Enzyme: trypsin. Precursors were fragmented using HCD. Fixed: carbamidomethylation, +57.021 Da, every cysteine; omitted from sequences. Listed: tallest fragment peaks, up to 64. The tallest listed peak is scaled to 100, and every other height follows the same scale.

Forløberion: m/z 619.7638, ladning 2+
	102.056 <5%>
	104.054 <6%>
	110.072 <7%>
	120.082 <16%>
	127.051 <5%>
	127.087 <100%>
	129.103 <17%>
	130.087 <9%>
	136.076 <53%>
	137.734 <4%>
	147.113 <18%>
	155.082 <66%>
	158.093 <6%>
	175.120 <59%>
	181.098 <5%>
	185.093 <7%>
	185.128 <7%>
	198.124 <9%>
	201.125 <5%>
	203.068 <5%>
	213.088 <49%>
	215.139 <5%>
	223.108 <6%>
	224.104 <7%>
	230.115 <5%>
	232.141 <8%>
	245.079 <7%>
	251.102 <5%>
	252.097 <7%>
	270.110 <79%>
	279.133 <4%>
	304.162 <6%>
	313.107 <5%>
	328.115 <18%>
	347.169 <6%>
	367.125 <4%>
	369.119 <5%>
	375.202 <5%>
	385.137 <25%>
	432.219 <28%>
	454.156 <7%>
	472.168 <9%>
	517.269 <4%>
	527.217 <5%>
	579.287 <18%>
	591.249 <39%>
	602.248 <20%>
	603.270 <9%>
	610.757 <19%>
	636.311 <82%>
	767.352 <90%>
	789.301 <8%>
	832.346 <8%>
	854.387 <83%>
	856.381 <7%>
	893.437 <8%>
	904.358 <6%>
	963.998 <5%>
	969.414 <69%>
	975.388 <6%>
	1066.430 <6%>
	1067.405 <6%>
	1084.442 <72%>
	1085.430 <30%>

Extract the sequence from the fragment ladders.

With m/z 619.7638 and charge 2+, the precursor has a neutral mass of 1237.513 Da.

y ladder, starting at 19.018 for water plus a proton, read from the C-terminus:
y1 175.120: +156.102 = R
y2 304.162: +129.042 = E
y3 375.202: +71.040 = A
y4 432.219: +57.017 = G
y5 579.287: +147.068 = F
y6 636.311: +57.024 = G
y7 767.352: +131.041 = M
y8 854.387: +87.035 = S
y9 969.414: +115.027 = tentatively D
y10 1084.442: +115.028 = D
Beyond the last y ion, up to the whole peptide (MH+): 154.08 = perhaps G + P (order unknown)

The b-ion series, read from the N-terminus, with a start of 1.007 (one proton):
b2 155.082: +154.075 = perhaps G + P (order unknown)
b3 270.110: +115.028 = D
b4 385.137: +115.027 = tentatively D
b5 472.168: +87.031 = S

The steps fix [154.075 Da]D[115.027 Da]SMGFGAER, where a mass stands for residues that they leave open.

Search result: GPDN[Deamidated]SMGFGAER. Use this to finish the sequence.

Gap 154.075 -> GP (154.074)
Gap 115.027 -> N[Deamidated] (115.027)
Calculated mass 1237.503 Da; observed 1237.513 Da.

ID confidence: 99%
Annotated peaks:
* 127.09 = a2
* 767.35 = y7
* 854.39 = y8
* 636.31 = y6
* 270.11 = b3
* 1084.44 = y10
* 969.41 = y9
* 155.08 = b2
* 175.12 = y1
* 213.09 = PD internal
* 591.25 = y11^2
* 432.22 = y4
* 385.14 = b4
* 610.76 = precursor-H2O^2
* 579.29 = y5
* 328.12 = PDN[Deamidated] internal
* 120.08 = imm. F
* 472.17 = b5
* 252.10 = b3-H2O
* 454.16 = b5-H2O
* 185.09 = PD-CO internal
* 1067.41 = y10-NH3
* 158.09 = y1-NH3
* 104.05 = imm. M
* 304.16 = y2
* 1066.43 = y10-H2O
* 375.20 = y3
* 102.06 = imm. E
* 203.07 = N[Deamidated]S internal
* 367.13 = b4-H2O